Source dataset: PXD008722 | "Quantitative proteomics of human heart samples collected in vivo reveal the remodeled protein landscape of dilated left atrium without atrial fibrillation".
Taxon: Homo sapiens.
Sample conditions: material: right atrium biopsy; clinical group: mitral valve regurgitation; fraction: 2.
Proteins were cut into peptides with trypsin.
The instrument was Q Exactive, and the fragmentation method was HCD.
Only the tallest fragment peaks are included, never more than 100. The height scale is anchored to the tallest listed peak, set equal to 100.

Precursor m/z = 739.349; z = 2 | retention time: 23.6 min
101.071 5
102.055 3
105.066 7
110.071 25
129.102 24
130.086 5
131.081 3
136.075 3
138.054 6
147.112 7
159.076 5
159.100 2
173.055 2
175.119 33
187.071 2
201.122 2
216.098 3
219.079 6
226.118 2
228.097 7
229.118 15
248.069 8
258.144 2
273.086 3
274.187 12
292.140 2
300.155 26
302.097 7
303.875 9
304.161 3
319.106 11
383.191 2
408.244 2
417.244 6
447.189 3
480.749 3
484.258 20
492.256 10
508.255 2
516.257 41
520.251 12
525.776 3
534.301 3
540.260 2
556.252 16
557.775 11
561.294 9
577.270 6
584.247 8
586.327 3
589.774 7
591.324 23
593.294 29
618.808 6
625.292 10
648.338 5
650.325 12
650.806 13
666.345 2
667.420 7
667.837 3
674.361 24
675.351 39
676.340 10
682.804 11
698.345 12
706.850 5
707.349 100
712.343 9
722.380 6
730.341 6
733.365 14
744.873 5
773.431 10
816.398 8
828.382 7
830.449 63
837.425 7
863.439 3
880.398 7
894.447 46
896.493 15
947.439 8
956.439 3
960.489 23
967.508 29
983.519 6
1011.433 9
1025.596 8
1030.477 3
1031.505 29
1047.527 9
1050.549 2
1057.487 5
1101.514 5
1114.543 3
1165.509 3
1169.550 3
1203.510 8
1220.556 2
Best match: IDAM[Oxidation]HGVM[Oxidation]GPYVR - almost certain
Backbone bonds with an ion: 10 of 12 | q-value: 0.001 | Taxon: Homo sapiens | Order not fixed by the main ion series: V7-M8, P10-Y11
Matched peaks: 707.35 = precursor-CH4SO(2+) | 830.45 = y8-CH4SO | 894.45 = y8 | 516.26 = y9(2+) | 175.12 = y1 | 593.29 = y11-CH4SO(2+) | 967.51 = y9-CH4SO | 1031.51 = y9 | 300.16 = b3 | 110.07 = imm(H) | 674.36 = y6-CH4SO | 591.32 = y5 | 484.26 = y9-CH4SO(2+) | 556.25 = a5 | 229.12 = b2 | 650.81 = y12-CH4SO(2+) | 520.25 = b5-CH4SO | 274.19 = y2 | 557.78 = y10-CH4SO(2+) | 682.80 = y12(2+) | 625.29 = y11(2+) | 773.43 = y7-CH4SO | 676.34 = b7-CH4SO | 584.25 = b5 | 837.43 = y7 | 880.40 = b9-CH4SO | 589.77 = y10(2+) | 730.34 = precursor-H2O(2+) | 577.27 = b6-CH4SO | 534.30 = y4 | 136.08 = imm(Y) | 447.19 = b4 | 1114.54 = y10-CH4SO | 201.12 = a2 | 383.19 = b4-CH4SO